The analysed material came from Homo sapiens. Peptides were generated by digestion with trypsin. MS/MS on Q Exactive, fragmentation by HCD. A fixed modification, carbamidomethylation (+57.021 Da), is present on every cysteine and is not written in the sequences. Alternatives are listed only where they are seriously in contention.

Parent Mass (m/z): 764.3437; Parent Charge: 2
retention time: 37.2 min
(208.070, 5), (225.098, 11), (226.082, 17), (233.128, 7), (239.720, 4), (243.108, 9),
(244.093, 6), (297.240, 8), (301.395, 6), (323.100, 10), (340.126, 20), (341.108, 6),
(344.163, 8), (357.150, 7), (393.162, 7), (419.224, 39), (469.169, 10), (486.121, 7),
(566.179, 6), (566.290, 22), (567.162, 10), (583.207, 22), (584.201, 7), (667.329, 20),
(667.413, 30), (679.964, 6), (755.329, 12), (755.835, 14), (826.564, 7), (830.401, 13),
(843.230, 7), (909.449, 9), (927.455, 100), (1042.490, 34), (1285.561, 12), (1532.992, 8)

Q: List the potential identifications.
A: QNNEDPYTFGGGTK (very strong)

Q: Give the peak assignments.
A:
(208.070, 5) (?), (225.098, 11) (b2-H2O), (226.082, 17) (b2-NH3), (233.128, 7) (?), (239.720, 4) (?), (243.108, 9) (b2),
(244.093, 6) (int NE), (297.240, 8) (?), (301.395, 6) (?), (323.100, 10) (?), (340.126, 20) (b3-NH3), (341.108, 6) (?),
(344.163, 8) (?), (357.150, 7) (b3), (393.162, 7) (?), (419.224, 39) (y5), (469.169, 10) (b4-NH3), (486.121, 7) (?),
(566.179, 6) (?), (566.290, 22) (y6), (567.162, 10) (?), (583.207, 22) (b5-H2O), (584.201, 7) (?), (667.329, 20) (?),
(667.413, 30) (?), (679.964, 6) (?), (755.329, 12) (p-H2O++), (755.835, 14) (p-H2O++ M+1), (826.564, 7) (?), (830.401, 13) (y8),
(843.230, 7) (?), (909.449, 9) (y9-H2O), (927.455, 100) (y9), (1042.490, 34) (y10), (1285.561, 12) (y12), (1532.992, 8) (?)

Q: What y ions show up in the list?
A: y5, y6, y8, y9, y10 and y12.

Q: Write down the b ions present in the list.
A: b2 and b3.